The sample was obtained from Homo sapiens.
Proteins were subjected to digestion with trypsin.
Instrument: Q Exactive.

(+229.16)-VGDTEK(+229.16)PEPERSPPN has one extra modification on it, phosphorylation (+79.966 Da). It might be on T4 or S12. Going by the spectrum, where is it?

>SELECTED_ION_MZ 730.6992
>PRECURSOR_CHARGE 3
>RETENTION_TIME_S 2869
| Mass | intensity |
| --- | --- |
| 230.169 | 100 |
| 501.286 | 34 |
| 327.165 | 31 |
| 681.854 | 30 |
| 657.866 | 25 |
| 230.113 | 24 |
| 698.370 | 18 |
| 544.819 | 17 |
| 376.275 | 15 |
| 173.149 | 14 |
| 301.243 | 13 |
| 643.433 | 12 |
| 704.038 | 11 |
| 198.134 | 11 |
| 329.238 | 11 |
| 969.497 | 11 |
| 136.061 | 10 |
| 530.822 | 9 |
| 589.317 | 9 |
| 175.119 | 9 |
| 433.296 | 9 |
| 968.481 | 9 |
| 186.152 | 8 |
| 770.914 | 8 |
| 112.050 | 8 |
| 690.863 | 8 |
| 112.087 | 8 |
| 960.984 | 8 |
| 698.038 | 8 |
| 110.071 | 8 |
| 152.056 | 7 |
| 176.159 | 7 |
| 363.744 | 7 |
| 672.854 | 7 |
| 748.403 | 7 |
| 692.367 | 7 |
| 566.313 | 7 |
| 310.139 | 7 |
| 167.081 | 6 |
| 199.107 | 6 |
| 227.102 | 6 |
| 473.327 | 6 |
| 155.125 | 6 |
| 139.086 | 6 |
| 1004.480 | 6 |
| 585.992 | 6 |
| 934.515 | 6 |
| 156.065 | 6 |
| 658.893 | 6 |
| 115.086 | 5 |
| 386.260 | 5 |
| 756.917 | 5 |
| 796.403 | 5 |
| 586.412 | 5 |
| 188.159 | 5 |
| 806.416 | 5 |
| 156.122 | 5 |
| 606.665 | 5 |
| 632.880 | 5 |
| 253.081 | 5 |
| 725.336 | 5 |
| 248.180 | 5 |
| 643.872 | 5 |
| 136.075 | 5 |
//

The answer is S12, corresponding to (+229.16)-VGDTEK(+229.16)PEPERS(+79.97)PPN. A fit to b6++ at 544.819, b8++ at 657.866 and b10++ at 770.914 is obtained with S12 and not with T4.

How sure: 0.99
Ion assignments:
* 230.11 = y2
* 327.17 = y3
* 329.24 = b1
* 386.26 = b2
* 501.29 = b3
* 544.82 = b6++
* 657.87 = b8++
* 770.91 = b10++
* 310.14 = y3-NH3
* 1004.48 = y9-H3PO4
* 301.24 = a1
* 698.04 = precursor-H3PO4+++
* 112.09 = imm. R-NH3
* 230.17 = whole tag
* 698.37 = precursor-H3PO4+++ 13C